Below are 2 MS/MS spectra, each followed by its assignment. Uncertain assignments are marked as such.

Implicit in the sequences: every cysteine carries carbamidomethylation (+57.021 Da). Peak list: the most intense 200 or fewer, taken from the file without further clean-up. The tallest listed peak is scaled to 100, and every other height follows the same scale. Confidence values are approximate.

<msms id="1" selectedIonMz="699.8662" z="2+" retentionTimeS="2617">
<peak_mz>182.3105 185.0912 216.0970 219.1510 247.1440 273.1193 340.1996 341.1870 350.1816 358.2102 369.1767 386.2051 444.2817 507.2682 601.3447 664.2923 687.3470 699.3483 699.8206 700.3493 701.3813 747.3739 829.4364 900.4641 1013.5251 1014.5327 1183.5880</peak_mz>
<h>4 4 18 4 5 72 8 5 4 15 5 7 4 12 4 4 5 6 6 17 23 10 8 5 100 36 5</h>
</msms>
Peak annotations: 900.46 [y8] | 1013.53 [y9 +L] | 507.27 [y9++] | 273.12 [b3 +QGS] | 386.21 [b4 +I] | 369.18 [b4-NH3] | 358.21 [a4] | 1014.53 [y9 iso1]
Ranking: {"QGSILYSMLTSAK": 0.75, "other": 0.25}
Measured neutral mass: 1397.718 Da

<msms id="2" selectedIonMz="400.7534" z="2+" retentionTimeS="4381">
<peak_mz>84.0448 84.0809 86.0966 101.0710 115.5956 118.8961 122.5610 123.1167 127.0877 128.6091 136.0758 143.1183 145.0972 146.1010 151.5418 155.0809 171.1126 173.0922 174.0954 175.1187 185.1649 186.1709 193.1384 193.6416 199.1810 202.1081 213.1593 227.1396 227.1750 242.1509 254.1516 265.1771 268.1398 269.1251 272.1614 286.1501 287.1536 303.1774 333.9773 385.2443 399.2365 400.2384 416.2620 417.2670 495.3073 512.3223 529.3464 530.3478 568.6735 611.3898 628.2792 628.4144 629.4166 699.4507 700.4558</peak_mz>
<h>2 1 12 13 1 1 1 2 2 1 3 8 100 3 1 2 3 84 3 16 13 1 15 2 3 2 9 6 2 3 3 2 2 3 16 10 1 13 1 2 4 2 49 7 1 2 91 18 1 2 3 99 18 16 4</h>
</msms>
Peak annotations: 175.12 [y1 +R] | 303.18 [y2 +Q] | 416.26 [y3 +L] | 529.35 [y4 +I] | 265.18 [y4++] | 628.41 [y5 +V] | 173.09 [b2 +AT] | 272.16 [b3 +V] | 385.24 [b4 +I] | 286.15 [y2-NH3] | 512.32 [y4-NH3] | 611.39 [y5-NH3] | 155.08 [b2-H2O] | 254.15 [b3-H2O] | 145.10 [a2] | 185.16 [int(VI-CO)] | 199.18 [int(IL-CO)] | 213.16 [int(VI)] | 227.18 [int(IL)] | 242.15 [int(LQ)] | 84.04 [imm Q-NH3] | 86.10 [imm L/I] | 101.07 [imm Q] | 146.10 [a2 iso1] | 174.10 [b2 iso1] | 287.15 [y2-NH3 iso1] | 417.27 [y3 iso1] | 530.35 [y4 iso1] | 629.42 [y5 iso1]
Ranking: {"ATVILQR": 0.98}
Modifications: none; Bonds covered: 5 of 6; Measured neutral mass: 799.492 Da

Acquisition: Cleavage enzyme: trypsin. Fragmentation by HCD; spectra measured on Orbitrap Exploris 480.